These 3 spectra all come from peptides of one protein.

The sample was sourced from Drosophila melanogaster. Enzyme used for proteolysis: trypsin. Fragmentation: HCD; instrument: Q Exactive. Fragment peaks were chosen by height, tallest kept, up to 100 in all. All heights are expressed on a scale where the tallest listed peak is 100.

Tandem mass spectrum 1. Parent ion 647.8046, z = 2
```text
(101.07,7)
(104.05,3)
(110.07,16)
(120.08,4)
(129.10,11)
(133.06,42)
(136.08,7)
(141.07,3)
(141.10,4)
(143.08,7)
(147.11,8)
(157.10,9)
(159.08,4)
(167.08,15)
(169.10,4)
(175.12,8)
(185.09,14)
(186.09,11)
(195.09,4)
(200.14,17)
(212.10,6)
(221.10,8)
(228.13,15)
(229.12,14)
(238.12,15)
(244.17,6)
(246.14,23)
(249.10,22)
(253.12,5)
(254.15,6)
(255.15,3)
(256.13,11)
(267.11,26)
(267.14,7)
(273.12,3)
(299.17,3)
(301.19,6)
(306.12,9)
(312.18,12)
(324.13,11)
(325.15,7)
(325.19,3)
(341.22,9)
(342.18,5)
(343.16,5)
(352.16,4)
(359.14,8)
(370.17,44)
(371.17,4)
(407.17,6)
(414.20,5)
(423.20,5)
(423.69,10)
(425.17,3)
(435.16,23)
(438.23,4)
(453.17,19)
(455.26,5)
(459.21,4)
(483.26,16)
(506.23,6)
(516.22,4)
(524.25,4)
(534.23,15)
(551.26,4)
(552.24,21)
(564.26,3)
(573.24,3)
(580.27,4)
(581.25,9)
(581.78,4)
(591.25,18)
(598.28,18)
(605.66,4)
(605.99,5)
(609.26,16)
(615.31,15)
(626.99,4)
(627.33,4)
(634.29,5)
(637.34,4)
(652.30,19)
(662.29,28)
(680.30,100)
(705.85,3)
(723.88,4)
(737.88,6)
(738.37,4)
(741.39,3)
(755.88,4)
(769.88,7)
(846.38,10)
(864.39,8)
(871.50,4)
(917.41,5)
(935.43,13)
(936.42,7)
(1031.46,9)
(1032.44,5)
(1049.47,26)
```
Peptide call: EHGEVGAPSANLN - 99%
Annotated peaks: 110.07 is imm. H, 129.10 is internal VG-CO, 133.06 is y1, 141.07 is internal SA-H2O, 141.10 is internal AP-CO, 157.10 is internal VG, 159.08 is internal SA, 167.08 is internal PS-H2O, 169.10 is internal AP, 185.09 is internal PS, 186.09 is internal AN, 195.09 is internal HG, 228.13 is y2-H2O, 229.12 is y2-NH3, 238.12 is internal APS-H2O, 246.14 is y2, 249.10 is b2-H2O, 256.13 is internal APS, 267.11 is b2, 273.12 is internal SAN, 299.17 is internal ANL, 306.12 is b3-H2O, 324.13 is b3, 325.19 is internal VGAP, 342.18 is y3-H2O, 343.16 is y3-NH3, 370.17 is internal PSAN, 414.20 is y4-NH3, 423.20 is internal HGEV, 423.69 is b9-H2O++, 435.16 is b4-H2O, 453.17 is b4, 459.21 is b10-H2O++, 483.26 is internal PSANL, 524.25 is a5, 534.23 is b5-H2O, 552.24 is b5, 581.78 is b12++, 591.25 is b6-H2O, 598.28 is y6-NH3, 609.26 is b6, 615.31 is y6, 652.30 is a7, 662.29 is b7-H2O, 680.30 is b7, 846.38 is b9-H2O, 864.39 is b9, 917.41 is b10-H2O, 935.43 is b10, 1031.46 is b11-H2O, 1032.44 is b11-NH3, 1049.47 is b11

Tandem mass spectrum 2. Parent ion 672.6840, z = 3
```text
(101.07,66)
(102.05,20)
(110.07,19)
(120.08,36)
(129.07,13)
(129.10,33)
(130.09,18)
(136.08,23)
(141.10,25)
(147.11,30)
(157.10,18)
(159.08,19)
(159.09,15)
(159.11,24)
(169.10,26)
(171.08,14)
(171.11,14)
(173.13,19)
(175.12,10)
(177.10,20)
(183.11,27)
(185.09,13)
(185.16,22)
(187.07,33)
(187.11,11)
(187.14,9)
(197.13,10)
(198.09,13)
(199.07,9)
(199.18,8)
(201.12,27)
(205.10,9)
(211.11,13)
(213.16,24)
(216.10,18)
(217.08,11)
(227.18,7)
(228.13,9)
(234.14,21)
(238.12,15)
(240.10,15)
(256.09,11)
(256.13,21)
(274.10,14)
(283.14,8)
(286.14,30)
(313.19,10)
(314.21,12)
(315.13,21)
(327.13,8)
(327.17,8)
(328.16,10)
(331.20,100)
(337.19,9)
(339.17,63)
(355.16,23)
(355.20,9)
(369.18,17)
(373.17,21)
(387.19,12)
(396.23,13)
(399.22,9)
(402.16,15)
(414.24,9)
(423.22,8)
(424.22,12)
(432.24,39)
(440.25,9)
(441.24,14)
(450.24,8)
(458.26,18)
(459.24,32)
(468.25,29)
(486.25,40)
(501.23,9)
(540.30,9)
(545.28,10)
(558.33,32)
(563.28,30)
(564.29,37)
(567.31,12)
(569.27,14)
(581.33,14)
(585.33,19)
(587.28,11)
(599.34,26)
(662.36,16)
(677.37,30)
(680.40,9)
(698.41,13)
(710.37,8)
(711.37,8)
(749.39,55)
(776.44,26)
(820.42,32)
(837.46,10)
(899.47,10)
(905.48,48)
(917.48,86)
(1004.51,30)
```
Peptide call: IGDTVLVGEQSPASVMTPSK - 99%
Annotated peaks: 101.07 is imm. Q, 102.05 is imm. E, 129.10 is y1-H2O, 130.09 is y1-NH3, 147.11 is y1, 157.10 is y3-H2O++, 171.11 is b2, 234.14 is y2, 238.12 is internal SPA-H2O, 256.13 is internal SPA, 286.14 is b3, 313.19 is y3-H2O, 315.13 is internal GEQ, 331.20 is y3, 355.20 is internal PASV, 369.18 is b4-H2O, 373.17 is internal GDTV, 387.19 is b4, 399.22 is internal LVGE, 402.16 is internal GEQS, 432.24 is y4, 450.24 is y9-H2O++, 458.26 is a5, 459.24 is y9++, 468.25 is b5-H2O, 486.25 is b5, 545.28 is y5-H2O, 563.28 is y5, 581.33 is b6-H2O, 599.34 is b6, 662.36 is y6, 680.40 is b7-H2O, 698.41 is b7, 749.39 is y7, 820.42 is y8, 899.47 is y9-H2O, 917.48 is y9, 1004.51 is y10

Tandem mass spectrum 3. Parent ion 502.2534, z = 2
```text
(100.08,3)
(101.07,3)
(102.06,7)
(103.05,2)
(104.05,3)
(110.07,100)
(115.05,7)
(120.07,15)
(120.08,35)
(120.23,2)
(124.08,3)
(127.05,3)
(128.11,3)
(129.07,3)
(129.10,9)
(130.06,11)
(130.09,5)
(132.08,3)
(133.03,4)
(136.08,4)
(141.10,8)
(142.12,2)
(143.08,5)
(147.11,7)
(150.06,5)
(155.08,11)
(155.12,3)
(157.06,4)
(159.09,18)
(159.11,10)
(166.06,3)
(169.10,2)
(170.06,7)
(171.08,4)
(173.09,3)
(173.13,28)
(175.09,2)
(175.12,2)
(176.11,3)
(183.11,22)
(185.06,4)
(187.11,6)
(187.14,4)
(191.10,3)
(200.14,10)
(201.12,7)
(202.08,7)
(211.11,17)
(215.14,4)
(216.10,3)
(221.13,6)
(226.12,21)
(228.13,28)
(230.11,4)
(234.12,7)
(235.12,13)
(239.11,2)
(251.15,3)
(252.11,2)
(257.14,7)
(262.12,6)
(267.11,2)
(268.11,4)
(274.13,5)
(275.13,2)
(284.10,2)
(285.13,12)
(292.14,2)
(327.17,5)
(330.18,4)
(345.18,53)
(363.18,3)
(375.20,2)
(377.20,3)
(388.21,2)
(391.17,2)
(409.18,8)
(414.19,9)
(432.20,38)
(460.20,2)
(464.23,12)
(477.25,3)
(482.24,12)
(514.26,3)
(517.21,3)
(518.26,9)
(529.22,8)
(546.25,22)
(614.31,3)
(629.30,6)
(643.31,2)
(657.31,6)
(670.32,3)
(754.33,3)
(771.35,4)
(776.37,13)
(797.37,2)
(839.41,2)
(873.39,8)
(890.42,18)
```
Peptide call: INFFHPGAT - 99%
Annotated peaks: 101.07 is internal GA-CO, 102.06 is y1-H2O, 110.07 is imm. H, 120.07 is y1, 120.08 is imm. F, 129.07 is internal GA, 155.08 is internal PG, 173.09 is y2-H2O, 191.10 is y2, 200.14 is a2, 211.11 is b2-NH3, 226.12 is internal PGA, 228.13 is b2, 230.11 is y3-H2O, 234.12 is internal NF-CO, 235.12 is internal HP, 257.14 is internal FH-CO, 262.12 is internal NF, 285.13 is internal FH, 292.14 is internal HPG, 327.17 is y4-H2O, 345.18 is y4, 363.18 is internal HPGA, 375.20 is b3, 409.18 is internal NFF, 432.20 is internal FFH, 464.23 is y5-H2O, 482.24 is y5, 546.25 is internal NFFH, 629.30 is y6, 776.37 is y7, 873.39 is y8-NH3, 890.42 is y8

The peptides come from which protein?
FACT complex subunit spt16 (dre4, Q8IRG6).

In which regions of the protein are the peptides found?
IGDTVLVGEQSPASVMTPSK (404-423), INFFHPGAT (576-584), EHGEVGAPSANLN (613-625).

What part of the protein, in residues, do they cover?
Sequence coverage: 42/1083 residues, 4%.